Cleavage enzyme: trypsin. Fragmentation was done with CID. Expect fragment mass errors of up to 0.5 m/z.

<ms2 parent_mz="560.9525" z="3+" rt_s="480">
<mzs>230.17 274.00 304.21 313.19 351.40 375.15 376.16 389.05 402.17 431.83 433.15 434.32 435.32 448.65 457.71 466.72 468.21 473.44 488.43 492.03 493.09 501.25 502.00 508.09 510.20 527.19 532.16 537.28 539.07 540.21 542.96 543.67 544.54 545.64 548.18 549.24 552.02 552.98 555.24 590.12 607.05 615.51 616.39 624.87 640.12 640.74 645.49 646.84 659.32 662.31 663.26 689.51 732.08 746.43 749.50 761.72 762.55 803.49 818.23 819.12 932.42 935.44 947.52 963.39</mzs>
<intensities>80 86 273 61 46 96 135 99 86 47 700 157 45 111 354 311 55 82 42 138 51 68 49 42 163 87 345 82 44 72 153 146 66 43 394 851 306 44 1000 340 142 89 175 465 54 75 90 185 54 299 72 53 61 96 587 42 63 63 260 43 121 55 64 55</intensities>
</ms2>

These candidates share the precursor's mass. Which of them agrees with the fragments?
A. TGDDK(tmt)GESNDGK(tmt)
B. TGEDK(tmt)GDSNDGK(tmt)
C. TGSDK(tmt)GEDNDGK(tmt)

The answer is A.

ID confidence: near certain, 99%
Ion assignments: 274.00 -> b3; 375.15 -> y5++; 376.16 -> y1; 389.05 -> b4; 402.17 -> b6++; 433.15 -> y2; 434.32 -> y2 M+1; 457.71 -> b7-H2O++; 466.72 -> b7++; 468.21 -> y7++; 510.20 -> b8++; 548.18 -> y3; 555.24 -> precursor-H2O+++; 624.87 -> b10++; 646.84 -> y8++; 662.31 -> y4; 663.26 -> y4 M+1; 746.43 -> b5; 749.50 -> y5; 761.72 -> y10++; 803.49 -> b6; 932.42 -> b7; 935.44 -> y7